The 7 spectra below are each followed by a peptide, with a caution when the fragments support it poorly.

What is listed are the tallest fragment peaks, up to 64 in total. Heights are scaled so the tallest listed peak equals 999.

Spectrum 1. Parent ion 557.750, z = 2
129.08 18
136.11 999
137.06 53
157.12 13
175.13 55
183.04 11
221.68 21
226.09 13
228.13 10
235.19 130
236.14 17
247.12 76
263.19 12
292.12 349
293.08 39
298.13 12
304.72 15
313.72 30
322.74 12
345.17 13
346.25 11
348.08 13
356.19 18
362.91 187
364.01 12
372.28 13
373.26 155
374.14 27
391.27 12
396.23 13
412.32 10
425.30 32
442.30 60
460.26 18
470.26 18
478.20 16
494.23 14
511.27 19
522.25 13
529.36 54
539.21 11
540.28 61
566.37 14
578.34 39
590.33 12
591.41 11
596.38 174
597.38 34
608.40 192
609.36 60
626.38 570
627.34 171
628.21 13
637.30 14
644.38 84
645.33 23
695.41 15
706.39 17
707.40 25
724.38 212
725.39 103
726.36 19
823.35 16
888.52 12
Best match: GAYVPSS[+79.9663]PTR (very likely)
Order taken from the database: G1-Y3, S7-T9
Fragment matches:
immonium Y: 136.11
y6-H3PO4: 626.38
b3: 292.12
y6: 724.38
y6(2+): 362.91
y5: 627.34
y3 or b4-H2O: 373.26
b7-H3PO4: 644.38
y4: 540.28
y4-H3PO4: 442.30
y1: 175.13
y5-H3PO4: 529.36
y6-H3PO4(2+): 313.72
y6-NH3: 707.40
b7-H3PO4 iso1: 645.33
y5 iso1: 628.21
y8-H3PO4: 888.52

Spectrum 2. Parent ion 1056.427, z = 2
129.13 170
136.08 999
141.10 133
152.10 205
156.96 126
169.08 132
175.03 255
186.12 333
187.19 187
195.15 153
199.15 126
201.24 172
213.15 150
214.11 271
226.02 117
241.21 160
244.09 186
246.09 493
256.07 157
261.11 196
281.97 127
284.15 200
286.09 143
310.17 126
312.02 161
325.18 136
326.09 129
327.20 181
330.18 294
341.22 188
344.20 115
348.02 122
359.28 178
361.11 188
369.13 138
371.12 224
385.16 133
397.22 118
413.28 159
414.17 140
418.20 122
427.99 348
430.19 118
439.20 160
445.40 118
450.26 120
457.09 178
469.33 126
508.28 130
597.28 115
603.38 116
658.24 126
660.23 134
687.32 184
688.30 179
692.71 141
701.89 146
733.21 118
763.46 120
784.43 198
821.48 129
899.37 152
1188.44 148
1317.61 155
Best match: NVLSDS[+79.9663]VESSDDEFFDAR (very likely)
Order taken from the database: N1-V2, D5-V7, S9-D11, E13-F14
Fragment matches:
y2: 246.09
a2: 186.12
b2: 214.11
y1: 175.03
y6: 784.43
y3: 361.11
b3: 327.20
y11: 1317.61
y7: 899.37
y10: 1188.44
b4: 414.17
y4: 508.28
b3-NH3: 310.17
b4-NH3: 397.22

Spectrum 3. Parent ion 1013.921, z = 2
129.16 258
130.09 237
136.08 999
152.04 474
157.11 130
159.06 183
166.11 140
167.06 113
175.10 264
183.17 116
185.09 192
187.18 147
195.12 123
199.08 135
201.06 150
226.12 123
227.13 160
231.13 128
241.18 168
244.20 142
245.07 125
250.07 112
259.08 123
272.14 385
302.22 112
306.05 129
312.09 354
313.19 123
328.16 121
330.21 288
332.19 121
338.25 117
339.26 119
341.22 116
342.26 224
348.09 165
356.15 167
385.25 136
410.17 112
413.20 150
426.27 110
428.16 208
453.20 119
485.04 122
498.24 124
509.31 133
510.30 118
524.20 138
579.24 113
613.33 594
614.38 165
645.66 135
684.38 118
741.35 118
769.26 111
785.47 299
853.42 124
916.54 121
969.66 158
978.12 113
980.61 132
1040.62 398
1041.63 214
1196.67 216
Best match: ETEEDEGVAS[+79.9663]DTAPMLPR (likely); else ETEEDEGVASDT[+79.9663]APMLPR (long shot)
These differ only in where the modification sits.
Fragment matches (best match):
y5: 613.33
y10-H3PO4: 1040.62
y2: 272.14
y7: 785.47
y1: 175.10
b3-H2O: 342.26
y12-H3PO4: 1196.67
y10-H3PO4 iso1: 1041.63
y5 iso1: 614.38
y3: 385.25
y1-H2O: 157.11
b2: 231.13
y4-H2O: 498.24
a3: 332.19
y6: 684.38

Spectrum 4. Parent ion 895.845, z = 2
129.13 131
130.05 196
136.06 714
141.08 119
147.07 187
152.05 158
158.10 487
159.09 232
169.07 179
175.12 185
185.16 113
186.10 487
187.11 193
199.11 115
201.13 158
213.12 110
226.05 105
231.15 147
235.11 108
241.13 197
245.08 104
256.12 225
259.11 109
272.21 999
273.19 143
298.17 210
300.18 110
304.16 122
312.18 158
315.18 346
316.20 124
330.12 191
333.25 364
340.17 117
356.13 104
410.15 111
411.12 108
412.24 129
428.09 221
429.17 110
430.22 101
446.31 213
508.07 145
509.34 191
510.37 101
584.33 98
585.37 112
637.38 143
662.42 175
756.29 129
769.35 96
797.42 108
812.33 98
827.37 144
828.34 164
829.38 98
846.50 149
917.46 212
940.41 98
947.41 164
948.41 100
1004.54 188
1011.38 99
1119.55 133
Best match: unidentified

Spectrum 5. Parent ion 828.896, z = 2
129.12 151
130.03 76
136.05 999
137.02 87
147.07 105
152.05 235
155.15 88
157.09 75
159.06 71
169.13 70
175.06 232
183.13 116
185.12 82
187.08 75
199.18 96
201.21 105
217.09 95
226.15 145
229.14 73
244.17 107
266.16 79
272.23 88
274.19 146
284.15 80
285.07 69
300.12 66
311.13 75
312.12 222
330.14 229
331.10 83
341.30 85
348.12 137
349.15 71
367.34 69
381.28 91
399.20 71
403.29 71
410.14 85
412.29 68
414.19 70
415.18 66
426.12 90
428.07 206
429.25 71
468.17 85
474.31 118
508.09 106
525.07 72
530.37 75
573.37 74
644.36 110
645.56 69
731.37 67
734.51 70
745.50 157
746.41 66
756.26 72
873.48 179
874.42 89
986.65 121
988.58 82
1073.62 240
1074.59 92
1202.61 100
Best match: S[+79.9663]SSLESLQTAVAEVR (toss-up); else SS[+79.9663]SLESLQTAVAEVR (toss-up); else SSS[+79.9663]LESLQTAVAEVR (long shot)
These differ only in where the modification sits.
Fragment matches (best match):
y10: 1073.62
y1: 175.06
y8: 873.48
y7 or y14(2+): 745.50
y2: 274.19
y9: 986.65
y4: 474.31
y6: 644.36
b3-H3PO4: 244.17
y11: 1202.61
y10 iso1: 1074.59
y8 iso1: 874.42
b2-H3PO4: 157.09
a7: 756.26
y3: 403.29

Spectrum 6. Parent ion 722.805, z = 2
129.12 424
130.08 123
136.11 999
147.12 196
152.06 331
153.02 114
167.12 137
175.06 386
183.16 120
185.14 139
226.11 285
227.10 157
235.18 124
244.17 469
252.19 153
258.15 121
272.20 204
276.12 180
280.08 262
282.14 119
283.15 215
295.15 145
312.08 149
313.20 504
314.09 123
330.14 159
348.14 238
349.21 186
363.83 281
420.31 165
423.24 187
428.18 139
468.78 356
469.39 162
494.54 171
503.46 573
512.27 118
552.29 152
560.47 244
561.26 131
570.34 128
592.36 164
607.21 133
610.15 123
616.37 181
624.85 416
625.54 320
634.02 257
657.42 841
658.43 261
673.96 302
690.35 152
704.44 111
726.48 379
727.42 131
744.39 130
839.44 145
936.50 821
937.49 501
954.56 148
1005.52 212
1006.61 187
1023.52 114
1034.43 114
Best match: KDS[+79.9663]PIS[+79.9663]PHFTR (near certain)
Order taken from the database: K1-D2, I5-S6
Fragment matches:
y5: 657.42
y8-H3PO4: 936.50
b3-H3PO4: 313.20
y7: 937.49
b2: 244.17
y1: 175.06
y6-H3PO4: 726.48
y8-H3PO4(2+): 468.78
precursor-H3PO4(2+): 673.96
b2-H2O: 226.11
y5 iso1: 658.43
y4: 560.47
y3: 423.24
y2: 276.12
y7-H3PO4(2+): 420.31
b6-H3PO4: 690.35
y7-H3PO4: 839.44
y6-H3PO4 iso1: 727.42
y8: 1034.43

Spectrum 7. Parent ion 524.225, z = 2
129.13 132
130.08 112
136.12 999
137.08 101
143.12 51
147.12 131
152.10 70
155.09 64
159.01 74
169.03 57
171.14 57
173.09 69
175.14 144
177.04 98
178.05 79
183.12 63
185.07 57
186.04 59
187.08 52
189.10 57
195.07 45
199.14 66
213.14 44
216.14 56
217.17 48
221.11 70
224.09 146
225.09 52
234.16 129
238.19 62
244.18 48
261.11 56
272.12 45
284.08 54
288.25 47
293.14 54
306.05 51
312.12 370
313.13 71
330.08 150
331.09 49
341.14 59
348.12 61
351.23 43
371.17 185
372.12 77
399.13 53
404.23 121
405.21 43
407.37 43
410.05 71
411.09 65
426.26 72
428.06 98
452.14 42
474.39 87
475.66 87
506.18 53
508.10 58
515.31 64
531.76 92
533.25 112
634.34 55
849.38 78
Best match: EAS[+79.9663]FEGISK (near certain)
Order taken from the database: E1-F4, G6-I7
Fragment matches:
y3-NH3: 330.08
y1-H2O: 129.13
y1: 147.12
y2: 234.16
y4: 404.23
y5: 533.25
precursor-H3PO4(2+): 475.66
a2: 173.09
b2-H2O: 183.12
y2-H2O: 216.14
y4 iso1: 405.21

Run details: Species: Mus musculus. Source instrument: Orbitrap Fusion Lumos. MS2 resolution: low (0.5 m/z tolerance).